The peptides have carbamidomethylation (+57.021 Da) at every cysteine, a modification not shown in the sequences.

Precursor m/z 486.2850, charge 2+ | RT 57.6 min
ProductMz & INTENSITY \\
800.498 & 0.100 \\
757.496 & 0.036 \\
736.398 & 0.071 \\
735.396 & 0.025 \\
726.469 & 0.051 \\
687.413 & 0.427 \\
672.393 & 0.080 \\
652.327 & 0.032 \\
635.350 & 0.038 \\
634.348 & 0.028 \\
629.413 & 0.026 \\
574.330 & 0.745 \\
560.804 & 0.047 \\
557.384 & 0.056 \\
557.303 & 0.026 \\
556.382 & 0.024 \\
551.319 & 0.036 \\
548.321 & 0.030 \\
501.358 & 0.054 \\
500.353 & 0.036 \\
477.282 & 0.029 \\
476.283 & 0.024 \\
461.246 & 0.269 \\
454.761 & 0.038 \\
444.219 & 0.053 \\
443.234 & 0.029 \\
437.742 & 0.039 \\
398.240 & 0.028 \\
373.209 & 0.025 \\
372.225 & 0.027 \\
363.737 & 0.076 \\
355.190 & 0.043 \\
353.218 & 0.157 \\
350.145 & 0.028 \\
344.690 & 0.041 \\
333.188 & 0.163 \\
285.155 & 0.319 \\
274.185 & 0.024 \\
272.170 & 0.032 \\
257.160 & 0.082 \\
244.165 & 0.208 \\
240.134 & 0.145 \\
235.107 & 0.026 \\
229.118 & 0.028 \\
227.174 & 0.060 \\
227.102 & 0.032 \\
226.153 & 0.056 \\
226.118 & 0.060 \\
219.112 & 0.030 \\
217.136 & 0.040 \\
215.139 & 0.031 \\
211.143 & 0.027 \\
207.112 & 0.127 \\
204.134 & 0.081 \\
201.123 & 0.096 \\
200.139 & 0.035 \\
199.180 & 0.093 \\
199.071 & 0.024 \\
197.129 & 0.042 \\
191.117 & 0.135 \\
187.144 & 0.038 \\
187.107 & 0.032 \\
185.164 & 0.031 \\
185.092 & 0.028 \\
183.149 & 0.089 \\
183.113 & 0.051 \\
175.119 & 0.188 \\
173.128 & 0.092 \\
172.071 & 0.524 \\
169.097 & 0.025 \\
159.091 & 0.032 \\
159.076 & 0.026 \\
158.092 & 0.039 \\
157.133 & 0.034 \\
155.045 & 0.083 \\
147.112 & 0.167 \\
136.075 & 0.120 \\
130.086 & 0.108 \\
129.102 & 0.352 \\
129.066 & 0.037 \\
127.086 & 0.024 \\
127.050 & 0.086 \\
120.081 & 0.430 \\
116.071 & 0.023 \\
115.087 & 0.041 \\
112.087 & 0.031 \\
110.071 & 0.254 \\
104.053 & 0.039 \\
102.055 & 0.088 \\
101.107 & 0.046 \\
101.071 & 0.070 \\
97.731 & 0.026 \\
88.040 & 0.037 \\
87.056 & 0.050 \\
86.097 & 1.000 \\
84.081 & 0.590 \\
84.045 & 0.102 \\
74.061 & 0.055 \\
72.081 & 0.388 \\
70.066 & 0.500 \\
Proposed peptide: GNLLLQGTR (prob. 99%)
Mods: none
Formula: C41H74N14O13
Precursor error: -0.5 ppm
Share of listed intensity explained: 41%
Backbone bonds with an ion: 6 of 8
Species: Mus musculus
Residues whose order the peaks leave open: G1-N2, G7-T8
Marked peaks:
175.12: y1
333.19: y3
461.25: y4
574.33: y5
687.41: y6
800.50: y7
172.07: b2
285.16: b3
398.24: b4
158.09: y1-NH3
443.23: y4-H2O
444.22: y4-NH3
557.30: y5-NH3
155.05: b2-NH3
257.16: a3
477.28: prec-H2O^2+
74.06: imm. T
84.05: imm. Q-NH3
86.10: imm. L/I
87.06: imm. N
101.07: imm. Q
112.09: imm. R-NH3

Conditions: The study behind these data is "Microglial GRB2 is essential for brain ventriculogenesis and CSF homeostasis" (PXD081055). The sample material stems from Mus musculus. Sample details: material: whole brain; genotype: microglia-specific Grb2 knockout (Cx3cr1-Cre Grb2 fl/fl); health: hydrocephalus. Protein cleavage by trypsin. Acquisition details: instrument Q Exactive Plus, fragmentation HCD.